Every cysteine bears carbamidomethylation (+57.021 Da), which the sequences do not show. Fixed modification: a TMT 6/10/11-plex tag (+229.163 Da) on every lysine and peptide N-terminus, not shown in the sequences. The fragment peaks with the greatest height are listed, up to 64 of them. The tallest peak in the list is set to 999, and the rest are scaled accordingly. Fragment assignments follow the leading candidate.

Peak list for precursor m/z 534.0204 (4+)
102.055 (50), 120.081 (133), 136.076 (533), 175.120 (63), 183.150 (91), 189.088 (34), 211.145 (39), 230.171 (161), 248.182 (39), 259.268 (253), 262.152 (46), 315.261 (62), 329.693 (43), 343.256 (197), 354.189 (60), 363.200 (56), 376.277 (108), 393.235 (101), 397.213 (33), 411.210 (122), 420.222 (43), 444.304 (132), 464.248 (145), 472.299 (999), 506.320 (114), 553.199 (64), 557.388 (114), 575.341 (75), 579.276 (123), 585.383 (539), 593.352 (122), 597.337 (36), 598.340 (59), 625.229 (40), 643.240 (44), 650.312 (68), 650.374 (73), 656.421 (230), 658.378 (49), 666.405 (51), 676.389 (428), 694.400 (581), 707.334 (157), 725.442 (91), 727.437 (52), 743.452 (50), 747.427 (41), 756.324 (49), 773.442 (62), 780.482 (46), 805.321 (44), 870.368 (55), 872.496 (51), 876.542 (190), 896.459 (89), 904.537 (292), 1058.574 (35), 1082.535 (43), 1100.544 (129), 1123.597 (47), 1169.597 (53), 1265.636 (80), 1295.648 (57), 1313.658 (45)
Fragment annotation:
- 175.120: y_1+ +R
- 262.152: y_2+ +S
- 363.200: y_3+ +T
- 464.248: y_4+ +T
- 579.276: y_5+ +D
- 650.312: y_6+ +A
- 707.334: y_7+ +G
- 343.256: b_1+ +L
- 472.299: b_2+ +E
- 585.383: b_3+ +I
- 656.421: b_4+ +A
- 743.452: b_5+ +S
- 896.459: b_6+ +E(al)
- 1100.544: b_8+ +FG
- 1313.658: b_10+ +VN
- 725.442: b_5-H2O+
- 1082.535: b_8-H2O+
- 1295.648: b_10-H2O+
- 315.261: a_1+
- 444.304: a_2+
- 557.388: a_3+
- 189.088: int(TS)
- 102.055: immonium E
- 120.081: immonium F
- 230.171: intact tag
Assignment: LEIASEFGVNLGADTTSR with an aluminium ion in place of three protons (+23.958 Da); the site is not settled
Estimated probability: 90%
Precursor neutral mass: 2132.052 Da

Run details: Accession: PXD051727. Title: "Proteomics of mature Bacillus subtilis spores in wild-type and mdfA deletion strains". The sample comes from Bacillus subtilis PY79. Experimental condition: strain: PY79; material: mature spores; extract: high pH reversed-phase peptide fraction; fraction: 4. For digestion, trypsin was used. These spectra were measured on Orbitrap Fusion.